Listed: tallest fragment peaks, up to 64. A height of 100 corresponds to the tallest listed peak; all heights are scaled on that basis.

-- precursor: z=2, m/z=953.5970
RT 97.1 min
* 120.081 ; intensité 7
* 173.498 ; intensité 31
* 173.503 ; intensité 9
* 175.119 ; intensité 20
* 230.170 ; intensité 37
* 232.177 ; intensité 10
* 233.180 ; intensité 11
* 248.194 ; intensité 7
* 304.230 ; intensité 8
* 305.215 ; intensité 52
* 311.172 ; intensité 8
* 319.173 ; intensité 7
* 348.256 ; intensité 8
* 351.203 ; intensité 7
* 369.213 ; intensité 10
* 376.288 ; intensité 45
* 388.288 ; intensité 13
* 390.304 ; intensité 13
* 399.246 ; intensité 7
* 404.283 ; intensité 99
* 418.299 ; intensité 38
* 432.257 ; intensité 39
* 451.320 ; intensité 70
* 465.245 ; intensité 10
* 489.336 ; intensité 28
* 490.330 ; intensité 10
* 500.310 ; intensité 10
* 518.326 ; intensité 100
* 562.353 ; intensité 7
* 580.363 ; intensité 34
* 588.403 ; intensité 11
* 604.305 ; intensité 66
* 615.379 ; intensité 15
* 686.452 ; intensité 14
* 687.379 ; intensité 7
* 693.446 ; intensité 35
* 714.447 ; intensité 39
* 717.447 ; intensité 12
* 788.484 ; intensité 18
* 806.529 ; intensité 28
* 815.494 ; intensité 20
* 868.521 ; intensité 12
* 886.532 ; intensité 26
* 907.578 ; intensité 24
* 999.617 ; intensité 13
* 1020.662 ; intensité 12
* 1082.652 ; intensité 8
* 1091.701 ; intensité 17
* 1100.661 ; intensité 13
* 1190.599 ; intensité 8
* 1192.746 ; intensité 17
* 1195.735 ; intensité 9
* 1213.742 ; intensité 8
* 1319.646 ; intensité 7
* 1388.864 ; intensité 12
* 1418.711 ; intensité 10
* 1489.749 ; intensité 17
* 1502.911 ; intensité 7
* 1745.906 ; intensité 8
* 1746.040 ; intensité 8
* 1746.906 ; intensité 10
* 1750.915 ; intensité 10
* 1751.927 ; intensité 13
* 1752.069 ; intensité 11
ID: [+304.2071]-VNPVTALTLLEK[+304.2071]
Probability: 0.99
Mods: a TMTpro tag on the N-terminus and a TMTpro tag on K12; Intensity explained: 60%; Bond coverage: 11 of 11; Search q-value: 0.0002; Species: Rattus norvegicus; Order not fixed by the main ion series: none
Ion assignments: 305.215 [whole tag]; 311.172 [int. NPV]; 369.213 [int. PVTA]; 376.288 [a1]; 404.283 [b1]; 451.320 [y1]; 490.330 [a2]; 500.310 [b2-H2O]; 518.326 [b2]; 562.353 [y2-H2O]; 580.363 [y2]; 615.379 [b3]; 686.452 [a4]; 693.446 [y3]; 714.447 [b4]; 806.529 [y4]; 815.494 [b5]; 868.521 [b6-H2O]; 886.532 [b6]; 907.578 [y5]; 999.617 [b7]; 1020.662 [y6]; 1082.652 [b8-H2O]; 1091.701 [y7]; 1100.661 [b8]; 1192.746 [y8]; 1195.735 [b9-H2O]; 1213.742 [b9]; 1388.864 [y10]; 1502.911 [y11]
Looks chimeric with: [+304.2071]-LAVEALSSLDGDLSGR (2+), giving 175.119 [y1]; 319.173 [y3]; 432.257 [y4]; 489.336 [b2]; 588.403 [b3]; 604.305 [y6]; 717.447 [b4]; 788.484 [b5]; 1190.599 [y12]; 1319.646 [y13]; 1418.711 [y14]; 1489.749 [y15]

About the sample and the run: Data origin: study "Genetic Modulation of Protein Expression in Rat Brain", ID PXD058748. Species sampled: Rattus norvegicus. Sample details: material: whole brain. Digestion protease: trypsin. Fragment spectra were generated by HCD and measured on Orbitrap Fusion.